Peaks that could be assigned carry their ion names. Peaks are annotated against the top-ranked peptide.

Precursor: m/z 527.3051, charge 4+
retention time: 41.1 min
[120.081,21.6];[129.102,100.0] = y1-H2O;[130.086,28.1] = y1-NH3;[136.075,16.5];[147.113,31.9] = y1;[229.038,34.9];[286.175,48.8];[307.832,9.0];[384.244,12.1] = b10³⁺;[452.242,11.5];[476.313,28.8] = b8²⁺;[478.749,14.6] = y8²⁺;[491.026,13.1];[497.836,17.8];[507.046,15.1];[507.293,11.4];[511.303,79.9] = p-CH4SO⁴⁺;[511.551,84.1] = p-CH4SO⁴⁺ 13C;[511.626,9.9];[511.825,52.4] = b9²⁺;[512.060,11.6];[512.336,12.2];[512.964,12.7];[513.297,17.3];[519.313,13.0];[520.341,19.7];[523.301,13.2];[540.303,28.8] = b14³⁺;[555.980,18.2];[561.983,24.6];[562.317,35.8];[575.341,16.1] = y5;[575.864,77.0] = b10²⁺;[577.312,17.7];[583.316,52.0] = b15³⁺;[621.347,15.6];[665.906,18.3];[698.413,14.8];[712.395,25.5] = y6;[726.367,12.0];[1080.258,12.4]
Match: KRIRVGLQAQPM[Oxidation]HSELVK
Estimated probability: 90%
PTMs: oxidation on M12 | Molecular formula: C91H160N30O25S | Mass error: +1.0 ppm | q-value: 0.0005 | Protein: Ankyrin-2 (ANK2, Q01484) | Residues: 1190-1207 | Observed mass: 2105.191 Da

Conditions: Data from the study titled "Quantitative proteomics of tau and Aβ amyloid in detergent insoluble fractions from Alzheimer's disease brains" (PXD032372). Source species: Homo sapiens. Protease used: Lys-N. Spectra from Orbitrap Eclipse, fragmentation method HCD.